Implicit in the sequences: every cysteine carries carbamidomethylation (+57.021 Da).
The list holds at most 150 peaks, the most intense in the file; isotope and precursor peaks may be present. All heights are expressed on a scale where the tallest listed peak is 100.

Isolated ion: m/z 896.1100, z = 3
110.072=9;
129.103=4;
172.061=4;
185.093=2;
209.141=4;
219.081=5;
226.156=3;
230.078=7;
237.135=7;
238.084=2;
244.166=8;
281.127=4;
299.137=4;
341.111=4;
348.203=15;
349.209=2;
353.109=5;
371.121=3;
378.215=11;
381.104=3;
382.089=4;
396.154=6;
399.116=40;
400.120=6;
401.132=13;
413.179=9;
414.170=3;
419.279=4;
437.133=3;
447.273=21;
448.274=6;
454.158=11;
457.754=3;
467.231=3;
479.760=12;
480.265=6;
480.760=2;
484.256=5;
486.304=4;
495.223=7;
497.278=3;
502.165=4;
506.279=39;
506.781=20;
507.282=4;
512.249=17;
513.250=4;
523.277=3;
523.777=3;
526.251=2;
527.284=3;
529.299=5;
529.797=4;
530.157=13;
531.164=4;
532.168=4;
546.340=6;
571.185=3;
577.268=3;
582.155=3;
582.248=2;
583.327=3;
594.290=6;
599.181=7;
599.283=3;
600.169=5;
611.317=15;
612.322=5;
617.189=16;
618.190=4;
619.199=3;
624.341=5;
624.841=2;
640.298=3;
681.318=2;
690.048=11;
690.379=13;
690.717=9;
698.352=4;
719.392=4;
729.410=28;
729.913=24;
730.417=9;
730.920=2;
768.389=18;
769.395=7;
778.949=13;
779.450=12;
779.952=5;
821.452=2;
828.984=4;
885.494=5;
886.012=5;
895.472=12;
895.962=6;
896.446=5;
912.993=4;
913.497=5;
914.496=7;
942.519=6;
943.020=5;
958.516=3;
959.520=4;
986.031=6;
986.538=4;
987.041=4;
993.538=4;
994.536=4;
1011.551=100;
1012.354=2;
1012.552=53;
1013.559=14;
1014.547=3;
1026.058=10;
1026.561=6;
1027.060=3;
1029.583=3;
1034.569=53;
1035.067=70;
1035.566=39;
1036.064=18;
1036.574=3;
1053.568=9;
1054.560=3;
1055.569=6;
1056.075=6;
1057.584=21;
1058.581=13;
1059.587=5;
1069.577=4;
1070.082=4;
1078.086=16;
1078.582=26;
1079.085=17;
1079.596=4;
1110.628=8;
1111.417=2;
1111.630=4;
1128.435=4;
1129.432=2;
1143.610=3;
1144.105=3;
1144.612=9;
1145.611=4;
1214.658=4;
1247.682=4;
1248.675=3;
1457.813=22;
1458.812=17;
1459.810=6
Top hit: (ac)-ENDMSPSNNVVPIHVPPTTENKPK
Confidence: confident, 99%
Monoisotopic mass: 2685.3068 Da
Mass error: +0.5 ppm
Share of listed intensity explained: 66%
Backbone bonds with an ion: 15 of 23
Protein: Ras-related protein Rab-11A (RAB11A, P62491)
Residues: 186-209
Precursor neutral mass: 2685.308 Da
Order not shown by the fragments: N2-D3, N9-V10, P12-I13, P17-E20, N21-K22, P23-K24
Explained peaks: y2 +PK = 244.166, y4 +NK = 486.304, y8 = 914.496, y8²⁺ = 457.754, y9 +P = 1011.551, y9²⁺ = 506.279, y10 +V = 1110.628, y11 +H = 1247.682, y11²⁺ = 624.341, y13 +PI = 1457.813, y13²⁺ = 729.410, y14²⁺ +V = 778.949, y16²⁺ +NV = 885.494, y17²⁺ +N = 942.519, y18²⁺ +S = 986.031, y19²⁺ +P = 1034.569, y20²⁺ +S = 1078.086, y21²⁺ +M = 1143.610, b1 +(ac)-E = 172.061, b3 +ND = 401.132, y1-H2O = 129.103, y2-H2O = 226.156, y9-H2O = 993.538, y9-H2O²⁺ = 497.278, y19-NH3²⁺ = 1026.058, y20-NH3²⁺ = 1069.577, int(SP) = 185.093, int(HV-CO) = 209.141, int(MS) = 219.081, int(ND) = 230.078, int(HV) = 237.135, int(PSN-H2O) = 281.127, int(PSN) = 299.137, int(PIH) = 348.203, int(PSNN) = 413.179, int(VPIH) = 447.273, int(PSNNV) = 512.249, int(PPTTE) = 526.251, int(PSNNVV) = 611.317, int(PPTTEN) = 640.298, immonium H = 110.072, int(PIH) 13C = 349.209, int(VPIH) 13C = 448.274, y9²⁺ 13C = 506.781, y9²⁺ 13C2 = 507.282, int(PSNNV) 13C = 513.250, int(PSNNVV) 13C = 612.322, y11²⁺ 13C = 624.841, y13²⁺ 13C = 729.913, y13²⁺ 13C2 = 730.417, y13²⁺ 13C3 = 730.920, y14²⁺ 13C = 779.450, y14²⁺ 13C2 = 779.952, y17²⁺ 13C = 943.020, y18²⁺ 13C = 986.538, y18²⁺ 13C2 = 987.041, y9-H2O 13C = 994.536, y9 13C = 1012.552, y9 13C2 = 1013.559, y19-NH3²⁺ 13C = 1026.561, y19-NH3²⁺ 13C2 = 1027.060, y19²⁺ 13C = 1035.067, y19²⁺ 13C2 = 1035.566, y19²⁺ 13C3 = 1036.064, y20-NH3²⁺ 13C = 1070.082, y20²⁺ 13C = 1078.582, y20²⁺ 13C2 = 1079.085, y20²⁺ 13C3 = 1079.596, y10 13C = 1111.630, y21²⁺ 13C = 1144.105, y11 13C = 1248.675, y13 13C = 1458.812, y13 13C2 = 1459.810

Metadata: Derived from Homo sapiens. Protease for the digest: trypsin. The fragmentation method was HCD.